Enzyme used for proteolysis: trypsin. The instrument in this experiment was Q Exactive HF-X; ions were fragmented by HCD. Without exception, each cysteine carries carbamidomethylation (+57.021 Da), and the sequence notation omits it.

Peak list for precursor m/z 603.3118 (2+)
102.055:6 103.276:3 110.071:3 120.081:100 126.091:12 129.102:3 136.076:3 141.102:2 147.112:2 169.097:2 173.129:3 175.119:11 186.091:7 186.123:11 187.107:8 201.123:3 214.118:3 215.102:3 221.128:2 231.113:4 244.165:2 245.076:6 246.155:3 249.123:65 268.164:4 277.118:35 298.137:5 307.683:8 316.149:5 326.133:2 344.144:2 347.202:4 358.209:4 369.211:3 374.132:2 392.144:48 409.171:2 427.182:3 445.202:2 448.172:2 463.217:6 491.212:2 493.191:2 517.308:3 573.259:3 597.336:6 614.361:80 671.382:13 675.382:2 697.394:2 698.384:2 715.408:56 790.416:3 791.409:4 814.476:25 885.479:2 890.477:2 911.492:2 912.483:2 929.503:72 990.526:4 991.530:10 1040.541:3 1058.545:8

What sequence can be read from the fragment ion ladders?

The neutral mass of the precursor (m/z 603.3118, 2+) is 1204.609 Da.

y series | from C-terminus | start H2O + H+ (19.018):
y1 175.119: +156.101 = R
y2 246.155: +71.036 = A
y3 347.202: +101.047 = T
y? 517.308: +170.106 = maybe A + V, or G + L/I; order not shown
y? 614.361: +97.053 = P
y? 715.408: +101.047 = T
y? 814.476: +99.068 = V
y? 929.503: +115.027 = D
y? 1058.545: +129.042 = E
Delta mass, final y ion to intact peptide (MH+): 147.07 = F

The b ions, taken from the N-terminus, build up from a proton (1.007):
b2 277.118: +276.111 = maybe E + F; order not shown
b3 392.144: +115.026 = D
b4 491.212: +99.068 = V

Combined: FEDVTP<170.106>TAR. These steps give only the mass of each gap.

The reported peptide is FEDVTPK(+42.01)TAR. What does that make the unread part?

K(+42.01) weighs 170.106, for the gap of 170.106.
Whole peptide: calculated 1204.609 Da, measured 1204.609.

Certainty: 99%
Peak assignments:
immonium E 102.055
immonium F 120.081
immonium K(ac)-17 126.091
VT-28 internal 173.129
y1 175.119
DV-28 internal 187.107
VT internal 201.123
DV internal 215.102
ED internal 245.076
y2 246.155
a2 249.123
PK(+42.01) internal 268.164
b2 277.118
DVT-18 internal 298.137
y5^2 307.683
DVT internal 316.149
EDV-18 internal 326.133
EDV internal 344.144
y3 347.202
y6^2 358.209
TPK(+42.01) internal 369.211
b3-18 374.132
b3 392.144
a4 463.217
b4 491.212
y4 517.308
y5-17 597.336
y5 614.361
y6-18 697.394
y6-17 698.384
y6 715.408
y7 814.476
y8-18 911.492
y8-17 912.483
y8 929.503
y9-18 1040.541
y9 1058.545